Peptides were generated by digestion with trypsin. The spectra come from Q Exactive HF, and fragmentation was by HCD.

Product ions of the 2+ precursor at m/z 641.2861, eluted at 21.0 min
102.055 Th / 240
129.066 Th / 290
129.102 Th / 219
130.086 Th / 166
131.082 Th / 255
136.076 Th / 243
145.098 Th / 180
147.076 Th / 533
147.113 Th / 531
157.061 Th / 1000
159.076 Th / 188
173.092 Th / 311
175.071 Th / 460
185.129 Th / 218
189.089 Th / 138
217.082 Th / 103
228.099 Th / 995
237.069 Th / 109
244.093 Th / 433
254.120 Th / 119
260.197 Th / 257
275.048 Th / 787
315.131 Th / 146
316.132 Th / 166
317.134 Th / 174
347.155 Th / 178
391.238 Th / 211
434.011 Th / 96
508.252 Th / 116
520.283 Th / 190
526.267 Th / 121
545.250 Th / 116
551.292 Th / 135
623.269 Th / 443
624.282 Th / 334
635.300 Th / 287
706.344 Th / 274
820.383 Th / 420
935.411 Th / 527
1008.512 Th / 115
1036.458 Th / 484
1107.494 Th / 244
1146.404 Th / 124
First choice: SSATDNADEMIK (very high, 99%)
Elemental formula: C50H84N14O23S; Monoisotopic mass: 1280.5554 Da; Mass error: +1.7 ppm; Share of listed intensity explained: 67%; Bonds covered: 10 of 11
Assignments:
102.055 Th / 240 Imm-E
129.066 Th / 290 ?
129.102 Th / 219 y1-H2O
130.086 Th / 166 y1-NH3
131.082 Th / 255 int. SA-CO
136.076 Th / 243 ?
145.098 Th / 180 int. AT-CO
147.076 Th / 533 a2
147.113 Th / 531 y1
157.061 Th / 1000 b2-H2O
159.076 Th / 188 int. SA
173.092 Th / 311 int. AT
175.071 Th / 460 b2
185.129 Th / 218 ?
189.089 Th / 138 int. TD-CO
217.082 Th / 103 int. TD
228.099 Th / 995 b3-H2O
237.069 Th / 109 ?
244.093 Th / 433 ?
254.120 Th / 119 ?
260.197 Th / 257 y2
275.048 Th / 787 ?
315.131 Th / 146 ?
316.132 Th / 166 ?
317.134 Th / 174 ?
347.155 Th / 178 b4
391.238 Th / 211 y3
434.011 Th / 96 ?
508.252 Th / 116 ?
520.283 Th / 190 y4
526.267 Th / 121 ?
545.250 Th / 116 y10-H2O^2+
551.292 Th / 135 ?
623.269 Th / 443 ?
624.282 Th / 334 ?
635.300 Th / 287 y5
706.344 Th / 274 y6
820.383 Th / 420 y7
935.411 Th / 527 y8
1008.512 Th / 115 ?
1036.458 Th / 484 y9
1107.494 Th / 244 y10
1146.404 Th / 124 ?